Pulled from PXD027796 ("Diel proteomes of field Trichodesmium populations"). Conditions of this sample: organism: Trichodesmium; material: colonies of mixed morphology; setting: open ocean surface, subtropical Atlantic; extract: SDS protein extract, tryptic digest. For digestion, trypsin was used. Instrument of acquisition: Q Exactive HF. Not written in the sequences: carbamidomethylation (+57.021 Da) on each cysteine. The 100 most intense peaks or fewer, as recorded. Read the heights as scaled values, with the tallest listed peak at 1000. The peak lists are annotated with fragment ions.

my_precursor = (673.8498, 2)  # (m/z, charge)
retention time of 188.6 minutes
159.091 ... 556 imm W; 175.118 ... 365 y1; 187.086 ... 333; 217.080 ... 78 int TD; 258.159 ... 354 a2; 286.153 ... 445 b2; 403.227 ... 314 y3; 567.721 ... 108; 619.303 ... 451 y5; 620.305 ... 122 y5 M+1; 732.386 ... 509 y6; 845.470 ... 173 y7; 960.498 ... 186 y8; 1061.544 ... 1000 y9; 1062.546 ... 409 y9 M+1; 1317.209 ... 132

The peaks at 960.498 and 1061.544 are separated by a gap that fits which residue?
The residue matching the gap of 101.046 is threonine (T), residue mass 101.048.

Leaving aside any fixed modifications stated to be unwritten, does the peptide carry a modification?
No.

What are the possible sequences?
VWTDLLTDLDR - 99%

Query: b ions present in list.
b2.